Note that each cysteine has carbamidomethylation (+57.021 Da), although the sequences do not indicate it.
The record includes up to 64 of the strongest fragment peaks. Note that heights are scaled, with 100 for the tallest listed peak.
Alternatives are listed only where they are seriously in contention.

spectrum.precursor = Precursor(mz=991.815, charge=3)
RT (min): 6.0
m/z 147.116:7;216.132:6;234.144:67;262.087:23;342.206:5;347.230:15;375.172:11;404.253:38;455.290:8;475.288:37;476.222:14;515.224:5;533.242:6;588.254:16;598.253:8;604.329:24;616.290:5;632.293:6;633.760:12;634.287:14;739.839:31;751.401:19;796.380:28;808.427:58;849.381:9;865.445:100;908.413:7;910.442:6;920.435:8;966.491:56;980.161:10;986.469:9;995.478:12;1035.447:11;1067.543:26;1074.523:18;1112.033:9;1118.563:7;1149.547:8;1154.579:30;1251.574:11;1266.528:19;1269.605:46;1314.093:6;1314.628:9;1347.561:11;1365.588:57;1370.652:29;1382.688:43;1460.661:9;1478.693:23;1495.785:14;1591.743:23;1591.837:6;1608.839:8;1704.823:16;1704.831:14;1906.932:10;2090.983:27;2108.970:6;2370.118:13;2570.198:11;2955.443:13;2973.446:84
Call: NM(+15.99)ITGTSQADCAVLIIDSTTGGFEAGISK 99%
PTMs: oxidation on M2
Calculated mass: 2972.4107 Da
Matched intensity: 80%
Bonds covered: 25 of 28
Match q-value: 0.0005
Residues the ladder does not order: N1-M2, S7-Q8, C11-A12
Fragment assignments: y9 = 865.445, parent = 2973.446, y2 = 234.144, y8 = 808.427, b13 = 1365.588, y10 = 966.491, y13 = 1269.605, y14 = 1382.688, y4 = 404.253, y5 = 475.288, y12 = 1154.579, b20-H2O = 2090.983, y11 = 1067.543, y6 = 604.329, b14 = 1478.693, b15 = 1591.743, b2 = 262.087, b12 = 1266.528, y7 = 751.401, y3 = 347.230, b16 = 1704.831, b6 = 634.287, y15 = 1495.785, b4 = 476.222, b23 = 2370.118, b25 = 2570.198, b10 = 1035.447, b13-H2O = 1347.561, b3 = 375.172, y13-H2O = 1251.574, b18 = 1906.932, b14-H2O = 1460.661, b8 = 849.381, y16 = 1608.839, internal-LIID = 455.290, b9 = 920.435, y1 = 147.116, y22-NH3 2+ = 1118.563, y16-NH3 = 1591.837, b20 = 2108.970, b5 = 533.242, y2-H2O = 216.132, b5-H2O = 515.224, internal-IID = 342.206, b6-H2O = 616.290

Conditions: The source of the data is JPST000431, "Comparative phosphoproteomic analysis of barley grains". Experimental condition: organism: Hordeum vulgare; material: seed embryo; extract: phosphopeptide enrichment (HAMMOC). For digestion, trypsin was used. Instrument = TripleTOF 5600.